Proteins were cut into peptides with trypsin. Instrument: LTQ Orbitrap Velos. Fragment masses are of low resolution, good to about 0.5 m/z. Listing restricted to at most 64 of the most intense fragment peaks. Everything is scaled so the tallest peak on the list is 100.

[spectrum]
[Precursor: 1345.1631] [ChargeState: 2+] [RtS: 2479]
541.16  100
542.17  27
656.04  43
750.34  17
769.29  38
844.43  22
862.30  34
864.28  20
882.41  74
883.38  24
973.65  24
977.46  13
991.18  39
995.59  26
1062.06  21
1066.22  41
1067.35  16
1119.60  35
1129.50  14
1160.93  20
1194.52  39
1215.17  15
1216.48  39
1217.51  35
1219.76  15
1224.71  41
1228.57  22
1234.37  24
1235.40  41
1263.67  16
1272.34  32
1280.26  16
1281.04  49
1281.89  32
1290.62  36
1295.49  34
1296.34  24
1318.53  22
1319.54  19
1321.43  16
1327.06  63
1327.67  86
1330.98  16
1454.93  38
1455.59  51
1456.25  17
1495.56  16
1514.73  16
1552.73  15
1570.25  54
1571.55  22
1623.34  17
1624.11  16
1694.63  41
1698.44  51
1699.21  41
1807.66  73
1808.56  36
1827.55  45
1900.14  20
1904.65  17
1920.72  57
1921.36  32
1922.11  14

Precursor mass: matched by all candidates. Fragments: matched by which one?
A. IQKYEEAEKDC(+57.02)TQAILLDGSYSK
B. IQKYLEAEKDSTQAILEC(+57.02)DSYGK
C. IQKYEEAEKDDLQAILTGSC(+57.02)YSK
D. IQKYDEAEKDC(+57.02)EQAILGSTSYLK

The answer is A, IQKYEEAEKDC(+57.02)TQAILLDGSYSK. The b and y ions that match come to 25 for A, 3 for B, 13 for C and 5 for D.

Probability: 99%
Marked peaks: 541.16 -> y5+, 542.17 -> y5+ iso1, 656.04 -> y6+, 769.29 -> y7+, 844.43 -> b7-H2O+, 862.30 -> b7+, 864.28 -> y8-H2O+, 882.41 -> y8+, 883.38 -> y8+ iso1, 977.46 -> y9-H2O+, 991.18 -> b8+, 995.59 -> y9+, 1066.22 -> y10+, 1067.35 -> y10+ iso1, 1119.60 -> b9+, 1194.52 -> y11+, 1216.48 -> b10-H2O+, 1217.51 -> b10-H2O+ iso1, 1224.71 -> y21++, 1228.57 -> b21++, 1234.37 -> b10+, 1295.49 -> y12+, 1296.34 -> y12+ iso1, 1455.59 -> y13+, 1495.56 -> b12+, 1623.34 -> b13+, 1694.63 -> b14+, 1698.44 -> y15+, 1807.66 -> b15+, 1808.56 -> b15+ iso1, 1827.55 -> y16+, 1920.72 -> b16+